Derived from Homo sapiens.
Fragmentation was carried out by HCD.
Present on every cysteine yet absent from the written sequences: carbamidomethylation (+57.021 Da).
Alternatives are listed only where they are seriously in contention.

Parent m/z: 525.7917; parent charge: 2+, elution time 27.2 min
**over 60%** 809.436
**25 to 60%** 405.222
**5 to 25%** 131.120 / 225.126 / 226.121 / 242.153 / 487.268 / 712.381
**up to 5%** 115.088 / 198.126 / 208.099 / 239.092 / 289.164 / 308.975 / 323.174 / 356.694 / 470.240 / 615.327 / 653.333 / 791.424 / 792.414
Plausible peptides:
#1 IQPPQPTGGR: 0.99
PTMs: none; Formula: C45H75N15O14; Calculated mass: 1049.5618 Da; Precursor mass error: +6.7 ppm; Bonds covered: 5 of 9; Taxon: Homo sapiens; Neutral mass: 1049.569 Da; Residues whose order the peaks leave open: I1-Q2, P6-T7, G8-R10
Explained peaks: y3 289.164 | y5 487.268 | y6 615.327 | y7 712.381 | y7++ 356.694 | y8 809.436 | y8++ 405.222 | b2 242.153 | y5-NH3 470.240 | y8-H2O 791.424 | y8-NH3 792.414 | b2-NH3 225.126 | int(QP-CO) 198.126 | int(QP) 226.121 | int(QPP) 323.174